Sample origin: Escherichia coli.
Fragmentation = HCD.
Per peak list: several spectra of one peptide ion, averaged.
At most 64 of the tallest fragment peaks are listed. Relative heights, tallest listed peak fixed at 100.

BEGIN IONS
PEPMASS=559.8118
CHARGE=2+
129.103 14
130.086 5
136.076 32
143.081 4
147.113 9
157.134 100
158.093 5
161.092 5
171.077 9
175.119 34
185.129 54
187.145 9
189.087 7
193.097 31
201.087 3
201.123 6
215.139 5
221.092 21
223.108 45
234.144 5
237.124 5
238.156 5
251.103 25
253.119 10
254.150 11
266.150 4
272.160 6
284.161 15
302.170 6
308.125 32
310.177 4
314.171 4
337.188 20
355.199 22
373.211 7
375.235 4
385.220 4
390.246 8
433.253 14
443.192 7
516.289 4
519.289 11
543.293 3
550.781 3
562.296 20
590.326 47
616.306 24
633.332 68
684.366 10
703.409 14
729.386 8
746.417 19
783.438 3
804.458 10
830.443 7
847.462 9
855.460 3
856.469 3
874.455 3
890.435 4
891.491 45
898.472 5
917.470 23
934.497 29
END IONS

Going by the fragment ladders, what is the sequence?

Neutral precursor mass: 1117.609 Da, from m/z 559.8118 at charge 2+.

Starting from water plus a proton (19.018), the y series reads from the C-terminus:
y1 175.119: +156.101 = R
y3 390.246: +215.127 = a gap that may be K + S (this step gives no order)
y4 519.289: +129.043 = E
y5 590.326: +71.037 = A
y6 703.409: +113.083 = L/I
y ion 847.462: +144.053 = a gap that may be G + S (this step gives no order)
y ion 934.497: +87.035 = S
What remains between the final y ion and the whole peptide (MH+)? 184.12 = a gap that may be A + L/I (this step gives no order)

Stepping through the b ions from the N-terminus, beginning from a proton (1.007):
b2 185.129: +184.122 = a gap that may be A + L/I (this step gives no order)
b3 272.160: +87.031 = S

Sequence with mass gaps: [gap 184.122]S[gap 144.053]LAE[gap 215.127]R. Each L may be isoleucine.

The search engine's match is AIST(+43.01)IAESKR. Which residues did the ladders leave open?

The gap of 184.122 is AI, calculated 184.121.
The gap of 144.053 is T(+43.01), calculated 144.053.
The gap of 215.127 is SK, calculated 215.127.
Calculated mass 1117.609 Da; observed 1117.609 Da.

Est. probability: 0.99
Peak labels: [(157.134, "a2"), (158.093, "y1-NH3"), (175.119, "y1"), (185.129, "b2"), (254.150, "b3-H2O"), (272.160, "b3"), (314.171, "internal-IAE"), (390.246, "y3"), (519.289, "y4"), (590.326, "y5"), (703.409, "y6"), (830.443, "y7-NH3"), (847.462, "y7"), (917.470, "y8-NH3"), (934.497, "y8")]